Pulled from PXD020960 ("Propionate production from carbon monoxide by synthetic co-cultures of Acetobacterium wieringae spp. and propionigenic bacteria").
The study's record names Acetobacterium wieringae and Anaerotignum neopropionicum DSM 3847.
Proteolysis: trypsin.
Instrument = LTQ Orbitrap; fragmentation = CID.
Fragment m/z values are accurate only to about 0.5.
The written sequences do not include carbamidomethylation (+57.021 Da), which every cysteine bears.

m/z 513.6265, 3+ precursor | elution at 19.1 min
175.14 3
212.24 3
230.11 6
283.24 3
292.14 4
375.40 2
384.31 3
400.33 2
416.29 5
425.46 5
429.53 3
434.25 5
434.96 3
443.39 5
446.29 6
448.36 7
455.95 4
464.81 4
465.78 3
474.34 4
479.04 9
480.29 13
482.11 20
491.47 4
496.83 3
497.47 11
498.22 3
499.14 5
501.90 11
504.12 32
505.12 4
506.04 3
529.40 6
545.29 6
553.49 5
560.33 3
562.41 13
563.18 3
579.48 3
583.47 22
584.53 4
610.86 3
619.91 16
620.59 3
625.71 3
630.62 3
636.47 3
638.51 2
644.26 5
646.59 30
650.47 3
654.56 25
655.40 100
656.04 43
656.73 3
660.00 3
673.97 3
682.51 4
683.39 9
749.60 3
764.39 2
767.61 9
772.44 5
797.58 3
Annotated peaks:
175.14 → y1
230.11 → b2
416.29 → b4
425.46 → y3
479.04 → b9++
480.29 → y13+++
482.11 → y4
562.41 → y10++
583.47 → y5
584.53 → y5 isotope
619.91 → y11++
644.26 → b6
646.59 → y12-H2O++
654.56 → y6
655.40 → y12++
767.61 → y7
772.44 → b7
Sequence: TKADIDKLATGLHR, 99%
Monoisotopic mass: 1537.8576 Da; Error: +0.0 ppm; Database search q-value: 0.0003; Neutral mass: 1537.858 Da; Order not shown by the fragments: I5-D6, L12-H13